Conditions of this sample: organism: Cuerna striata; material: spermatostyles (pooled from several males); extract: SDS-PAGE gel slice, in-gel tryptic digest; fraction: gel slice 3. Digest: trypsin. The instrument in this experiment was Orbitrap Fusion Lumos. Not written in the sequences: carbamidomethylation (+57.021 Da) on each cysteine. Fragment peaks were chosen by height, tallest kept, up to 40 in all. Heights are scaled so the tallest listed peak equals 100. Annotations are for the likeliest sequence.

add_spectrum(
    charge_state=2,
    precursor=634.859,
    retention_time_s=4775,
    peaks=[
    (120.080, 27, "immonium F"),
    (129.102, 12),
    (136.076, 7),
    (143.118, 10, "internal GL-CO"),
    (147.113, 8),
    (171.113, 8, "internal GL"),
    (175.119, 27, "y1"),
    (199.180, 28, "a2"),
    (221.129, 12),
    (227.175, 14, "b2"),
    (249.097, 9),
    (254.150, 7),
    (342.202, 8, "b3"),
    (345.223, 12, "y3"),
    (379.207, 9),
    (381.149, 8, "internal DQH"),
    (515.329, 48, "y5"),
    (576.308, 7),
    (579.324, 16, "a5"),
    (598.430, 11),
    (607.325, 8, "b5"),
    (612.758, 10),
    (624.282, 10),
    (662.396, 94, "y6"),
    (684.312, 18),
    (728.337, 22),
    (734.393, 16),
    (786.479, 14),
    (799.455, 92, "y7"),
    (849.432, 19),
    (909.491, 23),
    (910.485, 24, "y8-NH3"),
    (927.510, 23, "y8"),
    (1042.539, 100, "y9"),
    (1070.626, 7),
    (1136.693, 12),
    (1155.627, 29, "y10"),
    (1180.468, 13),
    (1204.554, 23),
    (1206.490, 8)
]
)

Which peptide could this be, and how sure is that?
LLDQHFGLGLR (0.99)

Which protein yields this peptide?
SHSP domain-containing protein (g.2113, A0A1B6EJA3, Cuerna arida), residues 23 to 33.